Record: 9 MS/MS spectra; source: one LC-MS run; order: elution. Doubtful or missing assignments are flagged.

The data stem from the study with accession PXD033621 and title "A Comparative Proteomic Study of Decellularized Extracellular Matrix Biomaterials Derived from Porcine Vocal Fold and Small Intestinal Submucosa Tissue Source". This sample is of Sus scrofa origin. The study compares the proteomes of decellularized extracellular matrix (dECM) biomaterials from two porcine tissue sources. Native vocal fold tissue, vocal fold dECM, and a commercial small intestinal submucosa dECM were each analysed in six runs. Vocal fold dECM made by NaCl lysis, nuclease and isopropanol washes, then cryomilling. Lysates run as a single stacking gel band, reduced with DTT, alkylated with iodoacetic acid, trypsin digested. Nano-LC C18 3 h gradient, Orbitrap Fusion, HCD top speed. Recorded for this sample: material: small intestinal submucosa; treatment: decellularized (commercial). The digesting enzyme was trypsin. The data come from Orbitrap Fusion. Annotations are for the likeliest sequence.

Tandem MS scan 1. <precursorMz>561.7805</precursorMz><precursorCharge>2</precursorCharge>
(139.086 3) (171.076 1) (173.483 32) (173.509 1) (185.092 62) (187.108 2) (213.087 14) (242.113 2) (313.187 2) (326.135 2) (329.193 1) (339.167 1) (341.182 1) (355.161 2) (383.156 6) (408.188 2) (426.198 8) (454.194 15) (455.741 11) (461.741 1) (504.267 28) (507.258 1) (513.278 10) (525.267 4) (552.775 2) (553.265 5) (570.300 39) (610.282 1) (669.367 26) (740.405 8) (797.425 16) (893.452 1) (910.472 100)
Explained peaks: no ion series assigned
Proposed peptide: unknown

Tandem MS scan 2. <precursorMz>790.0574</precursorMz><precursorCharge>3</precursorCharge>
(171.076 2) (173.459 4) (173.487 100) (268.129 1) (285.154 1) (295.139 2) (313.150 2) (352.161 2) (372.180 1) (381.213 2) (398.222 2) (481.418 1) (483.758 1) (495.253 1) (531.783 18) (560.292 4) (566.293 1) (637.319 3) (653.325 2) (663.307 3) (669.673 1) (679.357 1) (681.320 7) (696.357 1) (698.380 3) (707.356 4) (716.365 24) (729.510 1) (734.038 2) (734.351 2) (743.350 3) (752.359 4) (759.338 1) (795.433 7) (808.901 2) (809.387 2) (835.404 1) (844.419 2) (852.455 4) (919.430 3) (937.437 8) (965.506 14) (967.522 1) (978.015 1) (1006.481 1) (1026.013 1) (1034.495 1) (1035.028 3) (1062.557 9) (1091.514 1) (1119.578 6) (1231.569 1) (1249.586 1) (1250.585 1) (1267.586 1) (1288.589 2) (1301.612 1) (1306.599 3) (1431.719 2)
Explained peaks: 171.076 internal P(+15.99)G; 268.129 internal GPP(+15.99); 285.154 internal QGV; 313.150 internal PGGT; 381.213 internal PP(+15.99)GI; 398.222 y8++; 531.783 y11++; 560.292 y12++; 653.325 a8+; 663.307 b8-H2O+; 681.320 b8+; 698.380 y7+; 707.356 y16-H2O++; 716.365 y16++; 734.351 b9-H2O+; 752.359 b9+; 795.433 y8+; 808.901 y18++; 809.387 b10+; 844.419 y19++; 852.455 y9+; 919.430 b11-H2O+; 937.437 b11+; 965.506 y10+; 1026.013 y23-NH3++; 1034.495 b12+; 1062.557 y11+; 1091.514 b13+; 1119.578 y12+; 1231.569 b15-H2O+; 1249.586 b15+; 1250.585 b15+ isotope; 1288.589 b16-H2O+; 1306.599 b16+; 1431.719 y16+
Proposed peptide: GEGGPP(+15.99)GIAGQPGGTGPP(+15.99)GPP(+15.99)GPQGVK
Confidence in the match: 60%
Runners-up: GEGGP(+15.99)PGIAGQPGGTGPP(+15.99)GPP(+15.99)GPQGVK, probability 5%; something unlisted, probability 35%
Positional isomers that this scan does not fully resolve.

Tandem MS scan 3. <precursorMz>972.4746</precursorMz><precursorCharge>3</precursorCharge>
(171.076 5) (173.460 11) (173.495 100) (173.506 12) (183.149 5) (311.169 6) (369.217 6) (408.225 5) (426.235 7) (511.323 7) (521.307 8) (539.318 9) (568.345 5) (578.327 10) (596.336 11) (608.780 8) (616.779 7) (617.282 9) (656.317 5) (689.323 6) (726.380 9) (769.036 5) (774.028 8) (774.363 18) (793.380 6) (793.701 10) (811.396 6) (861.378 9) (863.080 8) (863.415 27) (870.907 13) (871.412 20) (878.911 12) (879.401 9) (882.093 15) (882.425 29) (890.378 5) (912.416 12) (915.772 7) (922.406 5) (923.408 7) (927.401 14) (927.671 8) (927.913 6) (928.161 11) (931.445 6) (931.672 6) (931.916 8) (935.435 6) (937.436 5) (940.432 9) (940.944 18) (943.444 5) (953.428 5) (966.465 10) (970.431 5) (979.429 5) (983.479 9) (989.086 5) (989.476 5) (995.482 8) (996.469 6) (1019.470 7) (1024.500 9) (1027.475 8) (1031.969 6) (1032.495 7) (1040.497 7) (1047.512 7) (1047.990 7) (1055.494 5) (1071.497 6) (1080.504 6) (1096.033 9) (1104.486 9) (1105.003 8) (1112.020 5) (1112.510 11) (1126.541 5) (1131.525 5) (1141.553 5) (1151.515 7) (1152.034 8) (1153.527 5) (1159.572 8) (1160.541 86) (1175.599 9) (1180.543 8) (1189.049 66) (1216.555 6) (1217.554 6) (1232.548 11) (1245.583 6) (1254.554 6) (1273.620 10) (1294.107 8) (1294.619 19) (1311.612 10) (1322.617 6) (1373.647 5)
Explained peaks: 311.169 b4-H2O+; 408.225 b5-H2O+; 426.235 b5+; 511.323 a6+; 521.307 b6-H2O+; 539.318 b6+; 568.345 a7+; 578.327 b7-H2O+; 596.336 b7+; 726.380 y8+; 870.907 y19++; 871.412 y19++ isotope; 878.911 b20-H2O++; 879.401 b20-NH3++; 882.093 y30+++; 882.425 y30+++ isotope; 915.772 y31+++; 966.465 precursor-H2O+++; 983.479 y11+; 1040.497 y12+; 1055.494 y24++; 1112.020 y25++; 1141.553 y13+; 1151.515 y26-H2O++; 1152.034 y26-NH3++; 1160.541 y26++; 1175.599 b14+; 1180.543 y27-NH3++; 1189.049 y27++; 1245.583 y28++; 1294.107 y29++; 1294.619 y29++ isotope; 1322.617 y30++
Proposed peptide: GLTGPIGPP(+15.99)GP(+15.99)AGAP(+15.99)GDKGETGP(+15.99)SGPAGPTGAR
Confidence in the match: 30%
Runners-up: something unlisted, probability 70%

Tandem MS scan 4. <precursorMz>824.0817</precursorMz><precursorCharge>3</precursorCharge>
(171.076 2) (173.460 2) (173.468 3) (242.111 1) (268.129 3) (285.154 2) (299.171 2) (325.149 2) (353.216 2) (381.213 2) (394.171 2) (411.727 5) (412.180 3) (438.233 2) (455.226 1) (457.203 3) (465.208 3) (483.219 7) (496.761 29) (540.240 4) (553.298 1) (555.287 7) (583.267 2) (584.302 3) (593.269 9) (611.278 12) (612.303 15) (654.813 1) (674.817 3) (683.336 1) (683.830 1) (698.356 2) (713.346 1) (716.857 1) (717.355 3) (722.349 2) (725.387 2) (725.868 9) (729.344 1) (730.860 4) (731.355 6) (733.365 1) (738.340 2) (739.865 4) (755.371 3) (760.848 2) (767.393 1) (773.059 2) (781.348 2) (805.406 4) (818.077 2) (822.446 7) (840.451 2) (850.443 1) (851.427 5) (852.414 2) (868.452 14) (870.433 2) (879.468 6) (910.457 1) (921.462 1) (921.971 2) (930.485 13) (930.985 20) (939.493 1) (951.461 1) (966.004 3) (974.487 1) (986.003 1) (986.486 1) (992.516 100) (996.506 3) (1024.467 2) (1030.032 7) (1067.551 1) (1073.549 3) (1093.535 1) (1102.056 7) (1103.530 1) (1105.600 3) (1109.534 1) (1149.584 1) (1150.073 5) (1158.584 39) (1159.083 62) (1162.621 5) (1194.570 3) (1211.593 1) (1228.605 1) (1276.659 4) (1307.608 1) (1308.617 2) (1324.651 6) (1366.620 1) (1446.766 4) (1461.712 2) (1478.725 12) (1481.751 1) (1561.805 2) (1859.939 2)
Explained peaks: 171.076 internal P(+15.99)G; 268.129 b3+; 285.154 internal GLN; 299.171 internal P(+15.99)GK; 325.149 b4+; 381.213 internal LP(+15.99)GP; 394.171 b5-H2O+; 411.727 y8++; 412.180 b5+; 438.233 internal P(+15.99)GPIG; 455.226 b11++; 457.203 internal P(+15.99)GSAGA; 465.208 b6-H2O+; 483.219 b6+; 496.761 y10++; 540.240 b7+; 553.298 y11++; 555.287 y5+; 584.302 internal P(+15.99)GKDGL; 593.269 b8-H2O+; 611.278 b8+; 612.303 y6+; 654.813 b15++; 674.817 b16-NH3++; 725.387 y7+; 730.860 b17-H2O++; 731.355 b17-NH3++; 739.865 b17++; 781.348 b10+; 818.077 precursor-H2O+++; 822.446 y8+; 879.468 y9+; 921.462 b21-NH3++; 921.971 y19-NH3++; 930.485 y19++; 930.985 y19++ isotope; 966.004 y20++; 986.003 y21-NH3++; 992.516 y10+; 1024.467 b12+; 1030.032 y22++; 1073.549 y23++; 1093.535 y24-NH3++; 1102.056 y24++; 1105.600 y11+; 1149.584 y25-H2O++; 1150.073 y25-NH3++; 1158.584 y25++; 1159.083 y25++ isotope; 1162.621 y12+; 1194.570 b14+; 1276.659 y13+; 1308.617 b15+; 1446.766 y15+; 1461.712 b17-NH3+; 1478.725 b17+; 1561.805 y16+
Proposed peptide: GPP(+15.99)GSAGAP(+15.99)GKDGLNGLP(+15.99)GPIGP(+15.99)P(+15.99)GPR
Confidence in the match: 35%
Runners-up: GPP(+15.99)GSAGAP(+15.99)GKDGLNGLP(+15.99)GPIGPP(+15.99)GP(+15.99)R, probability 35%; something unlisted, probability 30%
Positional isomers that this scan does not fully resolve.

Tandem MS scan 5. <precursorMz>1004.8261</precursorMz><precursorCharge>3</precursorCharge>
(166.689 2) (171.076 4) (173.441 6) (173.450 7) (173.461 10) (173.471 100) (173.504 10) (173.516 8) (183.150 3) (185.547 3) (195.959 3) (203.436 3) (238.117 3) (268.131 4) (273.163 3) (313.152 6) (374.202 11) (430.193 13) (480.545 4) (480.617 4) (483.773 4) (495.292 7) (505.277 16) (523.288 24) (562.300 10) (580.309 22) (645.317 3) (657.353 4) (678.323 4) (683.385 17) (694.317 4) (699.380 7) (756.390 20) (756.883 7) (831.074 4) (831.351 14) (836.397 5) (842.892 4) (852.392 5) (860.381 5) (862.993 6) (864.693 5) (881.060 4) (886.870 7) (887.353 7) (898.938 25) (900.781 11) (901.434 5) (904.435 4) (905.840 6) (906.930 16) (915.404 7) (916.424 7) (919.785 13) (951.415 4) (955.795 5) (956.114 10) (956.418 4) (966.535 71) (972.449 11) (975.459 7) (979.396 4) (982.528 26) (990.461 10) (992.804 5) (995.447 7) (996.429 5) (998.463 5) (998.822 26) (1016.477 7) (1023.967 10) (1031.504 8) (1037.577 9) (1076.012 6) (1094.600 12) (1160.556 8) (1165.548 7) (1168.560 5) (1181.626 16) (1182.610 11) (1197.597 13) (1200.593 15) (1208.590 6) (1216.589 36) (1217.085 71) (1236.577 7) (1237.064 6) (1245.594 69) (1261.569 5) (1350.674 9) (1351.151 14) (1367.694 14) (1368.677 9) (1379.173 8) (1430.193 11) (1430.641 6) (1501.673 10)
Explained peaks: no ion series assigned
Proposed peptide: unidentified

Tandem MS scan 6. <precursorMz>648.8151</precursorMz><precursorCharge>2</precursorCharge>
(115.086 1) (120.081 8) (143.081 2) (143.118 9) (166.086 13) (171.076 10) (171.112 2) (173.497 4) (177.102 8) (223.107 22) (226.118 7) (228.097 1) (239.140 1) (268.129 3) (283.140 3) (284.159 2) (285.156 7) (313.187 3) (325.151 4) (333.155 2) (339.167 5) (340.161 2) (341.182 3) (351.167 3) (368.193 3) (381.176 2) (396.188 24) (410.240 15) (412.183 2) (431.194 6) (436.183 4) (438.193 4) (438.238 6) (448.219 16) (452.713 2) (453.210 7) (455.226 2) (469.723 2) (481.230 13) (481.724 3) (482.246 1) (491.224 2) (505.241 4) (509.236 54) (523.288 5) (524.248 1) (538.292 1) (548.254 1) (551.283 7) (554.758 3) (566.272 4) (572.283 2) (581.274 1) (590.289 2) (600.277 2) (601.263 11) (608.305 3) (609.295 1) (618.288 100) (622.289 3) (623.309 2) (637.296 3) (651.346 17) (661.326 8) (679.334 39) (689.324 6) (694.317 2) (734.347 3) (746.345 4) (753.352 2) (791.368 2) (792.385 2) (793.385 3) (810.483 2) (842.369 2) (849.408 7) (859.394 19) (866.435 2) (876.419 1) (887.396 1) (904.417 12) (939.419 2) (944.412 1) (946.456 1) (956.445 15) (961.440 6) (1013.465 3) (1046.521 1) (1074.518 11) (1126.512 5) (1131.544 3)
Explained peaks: 143.118 a2+; 171.112 b2+; 284.159 b3+; 313.187 a4+; 341.182 b4+; 410.240 a5+; 431.194 y4-NH3+; 438.238 b5+; 448.219 y4+; 469.723 y9-H2O++; 523.288 a6+; 551.283 b6+; 554.758 y11-H2O++; 590.289 b7-H2O+; 608.305 b7+; 689.324 y6+; 746.345 y7+; 842.369 y8-NH3+; 849.408 b9+; 859.394 y8+; 939.419 y9-NH3+; 956.445 y9+; 1013.465 y10+; 1126.512 y11+
Proposed peptide: GLP(+15.99)GPP(+15.99)GP(+15.99)QGESR
Confidence in the match: 55%
Runners-up: something unlisted, probability 45%

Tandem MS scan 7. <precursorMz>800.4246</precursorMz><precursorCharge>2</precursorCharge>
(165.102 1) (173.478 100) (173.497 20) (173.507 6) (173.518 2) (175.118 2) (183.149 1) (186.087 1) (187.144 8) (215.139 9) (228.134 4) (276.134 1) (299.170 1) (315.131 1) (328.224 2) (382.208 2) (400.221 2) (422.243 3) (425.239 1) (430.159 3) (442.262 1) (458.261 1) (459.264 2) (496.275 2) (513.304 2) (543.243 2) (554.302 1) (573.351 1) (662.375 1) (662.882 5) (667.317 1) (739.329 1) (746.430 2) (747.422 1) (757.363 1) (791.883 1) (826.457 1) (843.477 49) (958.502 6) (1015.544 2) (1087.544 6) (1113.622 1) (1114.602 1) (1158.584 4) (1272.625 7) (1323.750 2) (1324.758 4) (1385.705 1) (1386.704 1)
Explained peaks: 175.118 y1+; 187.144 a2+; 215.139 b2+; 299.170 internal INA; 315.131 internal NAE; 328.224 b3+; 422.243 y7++; 425.239 b4-NH3+; 430.159 internal NAED; 442.262 b4+; 459.264 internal M(+15.99)IVV; 496.275 b5-NH3+; 513.304 b5+; 746.430 y6+; 757.363 b7+; 826.457 y7-NH3+; 843.477 y7+; 958.502 y8+; 1087.544 y9+; 1158.584 y10+; 1272.625 y11+; 1385.705 y12+; 1386.704 y12+ isotope
Proposed peptide: TLINAEDPP(+15.99)M(+15.99)IVVR
Confidence in the match: 60%
Runners-up: TLINAEDP(+15.99)PM(+15.99)IVVR, probability 10%; something unlisted, probability 30%
Positional isomers that this scan does not fully resolve.

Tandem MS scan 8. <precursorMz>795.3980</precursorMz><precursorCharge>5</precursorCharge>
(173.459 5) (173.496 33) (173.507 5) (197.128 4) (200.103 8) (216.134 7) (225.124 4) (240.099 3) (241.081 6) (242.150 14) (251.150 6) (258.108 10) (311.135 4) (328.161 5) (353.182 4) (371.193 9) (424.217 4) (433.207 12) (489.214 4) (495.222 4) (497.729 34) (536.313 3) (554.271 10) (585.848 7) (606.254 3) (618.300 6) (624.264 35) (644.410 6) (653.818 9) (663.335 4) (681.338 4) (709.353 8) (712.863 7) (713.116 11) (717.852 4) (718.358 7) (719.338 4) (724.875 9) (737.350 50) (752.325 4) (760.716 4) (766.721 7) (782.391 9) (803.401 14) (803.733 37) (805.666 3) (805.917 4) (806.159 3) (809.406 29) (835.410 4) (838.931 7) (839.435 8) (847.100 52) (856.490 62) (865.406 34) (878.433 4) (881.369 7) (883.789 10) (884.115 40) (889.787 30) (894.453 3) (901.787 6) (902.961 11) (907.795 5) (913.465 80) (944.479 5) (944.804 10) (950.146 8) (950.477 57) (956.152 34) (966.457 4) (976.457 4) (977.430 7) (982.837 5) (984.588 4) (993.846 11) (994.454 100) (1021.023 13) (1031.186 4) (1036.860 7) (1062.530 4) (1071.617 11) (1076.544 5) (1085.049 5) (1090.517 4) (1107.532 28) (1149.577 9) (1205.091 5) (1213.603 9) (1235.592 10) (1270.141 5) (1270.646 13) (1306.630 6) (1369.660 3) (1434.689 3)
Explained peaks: 200.103 internal QA; 216.134 internal SK; 240.099 internal QE-H2O; 242.150 internal IQ; 251.150 b2+; 258.108 internal QE; 328.161 internal QAQ; 353.182 internal EIQ-H2O; 371.193 internal EIQ; 433.207 b7++; 489.214 b8-NH3++; 495.222 b4+; 497.729 b8++; 536.313 y10++; 554.271 b9++; 585.848 y11++; 606.254 b5-H2O+; 618.300 b10++; 624.264 b5+; 644.410 y6+; 653.818 b11++; 709.353 a6+; 717.852 b12++; 719.338 b6-H2O+; 724.875 y13++; 737.350 b6+; 766.721 y20+++; 782.391 y14++; 809.406 y21+++; 838.931 y15++; 839.435 y15++ isotope; 847.100 y22+++; 856.490 y8+; 865.406 b7+; 889.787 y23+++; 894.453 y16-NH3++; 902.961 y16++; 913.465 y24+++; 956.152 y25+++; 966.457 a8+; 977.430 b8-NH3+; 984.588 y9+; 993.846 y26+++; 994.454 b8+; 1021.023 y18++; 1036.860 y27+++; 1071.617 y10+; 1076.544 y19-NH3++; 1107.532 b9+; 1149.577 y20++; 1205.091 y21-NH3++; 1213.603 y21++; 1235.592 b10+; 1270.141 y22++; 1270.646 y22++ isotope; 1306.630 b11+; 1434.689 b12+
Proposed peptide: LHDEEIQELQAQIQEQHVQIDM(+31.99)DVSKPDLTAALR
Confidence in the match: 90%

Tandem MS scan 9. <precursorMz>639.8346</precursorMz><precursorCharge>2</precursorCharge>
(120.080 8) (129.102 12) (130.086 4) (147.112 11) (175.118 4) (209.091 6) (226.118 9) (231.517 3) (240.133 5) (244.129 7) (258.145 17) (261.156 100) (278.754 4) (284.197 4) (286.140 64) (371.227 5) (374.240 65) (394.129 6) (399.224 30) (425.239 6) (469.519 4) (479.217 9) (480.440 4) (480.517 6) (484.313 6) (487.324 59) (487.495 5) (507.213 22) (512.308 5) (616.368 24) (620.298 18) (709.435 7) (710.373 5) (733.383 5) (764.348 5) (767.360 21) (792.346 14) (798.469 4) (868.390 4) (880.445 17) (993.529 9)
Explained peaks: 129.102 y1-H2O+; 130.086 y1-NH3+; 147.112 y1+; 244.129 y2-NH3+; 258.145 a3+; 261.156 y2+; 284.197 internal GII; 286.140 b3+; 371.227 a4+; 374.240 y3+; 394.129 internal LC(+47.98)E; 399.224 b4+; 484.313 a5+; 487.324 y4+; 507.213 internal ILC(+47.98)E; 512.308 b5+; 616.368 y5+; 764.348 a7+; 767.360 y6+; 792.346 b7+; 880.445 y7+; 993.529 y8+
Proposed peptide: DGIILC(+47.98)ELINK
Confidence in the match: 90%